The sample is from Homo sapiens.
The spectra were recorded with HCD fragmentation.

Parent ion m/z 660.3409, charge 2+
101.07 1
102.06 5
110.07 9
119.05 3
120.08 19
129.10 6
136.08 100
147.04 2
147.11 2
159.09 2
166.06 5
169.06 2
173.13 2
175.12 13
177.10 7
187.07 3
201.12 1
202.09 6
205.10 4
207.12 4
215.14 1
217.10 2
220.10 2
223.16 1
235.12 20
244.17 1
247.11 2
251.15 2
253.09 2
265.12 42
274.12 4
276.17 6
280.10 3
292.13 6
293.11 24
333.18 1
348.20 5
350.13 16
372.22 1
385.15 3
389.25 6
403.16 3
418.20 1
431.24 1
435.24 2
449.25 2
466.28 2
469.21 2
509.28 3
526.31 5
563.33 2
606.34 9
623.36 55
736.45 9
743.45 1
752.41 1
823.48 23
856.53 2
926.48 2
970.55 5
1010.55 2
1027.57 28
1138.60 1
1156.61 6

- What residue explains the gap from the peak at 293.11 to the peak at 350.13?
  The residue matching the gap of 57.02 is glycine (G), residue mass 57.02.

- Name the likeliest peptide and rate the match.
  YEGFSLPHLTR (confidence 99%)

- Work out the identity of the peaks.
  immonium E = 102.06 | immonium H = 110.07 | immonium F = 120.08 | immonium Y = 136.08 | internal EG-H2O = 169.06 | internal SL-CO = 173.13 | y1 = 175.12 | internal GF-CO = 177.10 | internal EG = 187.07 | internal SL = 201.12 | internal GF = 205.10 | internal PH-CO = 207.12 | internal LT = 215.14 | internal HL-CO = 223.16 | internal PH = 235.12 | internal HL = 251.15 | a2 = 265.12 | internal GFS-H2O = 274.12 | y2 = 276.17 | internal GFS = 292.13 | b2 = 293.11 | internal LPH = 348.20 | b3 = 350.13 | y3-NH3 = 372.22 | y3 = 389.25 | internal SLPH = 435.24 | internal PHLT = 449.25 | y4-NH3 = 509.28 | y4 = 526.31 | y5-NH3 = 606.34 | y5 = 623.36 | y6 = 736.45 | y7 = 823.48 | y8 = 970.55 | y9-NH3 = 1010.55 | y9 = 1027.57 | y10-H2O = 1138.60 | y10 = 1156.61

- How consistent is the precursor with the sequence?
  Compared with the calculated m/z (660.3408), the error amounts to +0.2 ppm.

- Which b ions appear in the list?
  b2 and b3.